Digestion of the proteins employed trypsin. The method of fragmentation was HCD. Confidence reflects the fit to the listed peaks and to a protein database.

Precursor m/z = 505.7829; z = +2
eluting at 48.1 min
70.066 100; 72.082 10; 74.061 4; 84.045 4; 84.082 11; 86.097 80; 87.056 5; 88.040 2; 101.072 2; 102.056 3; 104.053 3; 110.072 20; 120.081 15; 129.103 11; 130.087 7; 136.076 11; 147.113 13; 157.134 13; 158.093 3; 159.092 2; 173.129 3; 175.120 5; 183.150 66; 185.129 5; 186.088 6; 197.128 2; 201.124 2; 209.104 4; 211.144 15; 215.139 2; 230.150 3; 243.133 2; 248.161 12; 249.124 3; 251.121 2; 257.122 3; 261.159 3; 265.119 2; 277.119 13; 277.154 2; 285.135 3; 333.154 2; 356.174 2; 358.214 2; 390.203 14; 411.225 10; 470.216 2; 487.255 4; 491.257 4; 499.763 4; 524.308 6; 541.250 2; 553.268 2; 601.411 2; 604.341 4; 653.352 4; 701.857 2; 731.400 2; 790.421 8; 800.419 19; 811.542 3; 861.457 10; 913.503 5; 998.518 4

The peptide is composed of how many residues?
Peptide length = 8 residues.

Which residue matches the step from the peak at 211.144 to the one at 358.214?
Spacing 147.070 -> phenylalanine (F), residue mass 147.068.

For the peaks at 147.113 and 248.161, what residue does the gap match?
Difference 101.048, in line with threonine (T) (residue mass 101.048).

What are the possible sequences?
PIFELYTK
Assignment confidence: 99%
Competing matches: nothing close

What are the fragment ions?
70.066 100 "Imm-P"; 72.082 10 "?"; 74.061 4 "Imm-T"; 84.045 4 "Imm-E-H2O"; 84.082 11 "Imm-K-NH3"; 86.097 80 "Imm-L/I"; 87.056 5 "?"; 88.040 2 "?"; 101.072 2 "?"; 102.056 3 "Imm-E"; 104.053 3 "?"; 110.072 20 "?"; 120.081 15 "Imm-F"; 129.103 11 "y1-H2O+"; 130.087 7 "y1-NH3+"; 136.076 11 "Imm-Y"; 147.113 13 "y1+"; 157.134 13 "?"; 158.093 3 "?"; 159.092 2 "?"; 173.129 3 "?"; 175.120 5 "?"; 183.150 66 "a2+"; 185.129 5 "?"; 186.088 6 "?"; 197.128 2 "?"; 201.124 2 "?"; 209.104 4 "?"; 211.144 15 "b2+"; 215.139 2 "internal EL-CO"; 230.150 3 "y2-H2O+"; 243.133 2 "internal EL"; 248.161 12 "y2+"; 249.124 3 "internal FE-CO"; 251.121 2 "?"; 257.122 3 "?"; 261.159 3 "internal IF"; 265.119 2 "internal YT"; 277.119 13 "internal FE"; 277.154 2 "internal LY"; 285.135 3 "?"; 333.154 2 "?"; 356.174 2 "?"; 358.214 2 "b3+"; 390.203 14 "internal IFE"; 411.225 10 "y3+"; 470.216 2 "?"; 487.255 4 "b4+"; 491.257 4 "?"; 499.763 4 "?"; 524.308 6 "y4+"; 541.250 2 "?"; 553.268 2 "internal FELY"; 601.411 2 "?"; 604.341 4 "?"; 653.352 4 "y5+"; 701.857 2 "?"; 731.400 2 "?"; 790.421 8 "?"; 800.419 19 "y6+"; 811.542 3 "?"; 861.457 10 "?"; 913.503 5 "y7+"; 998.518 4 "?"

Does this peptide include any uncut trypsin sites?
None present.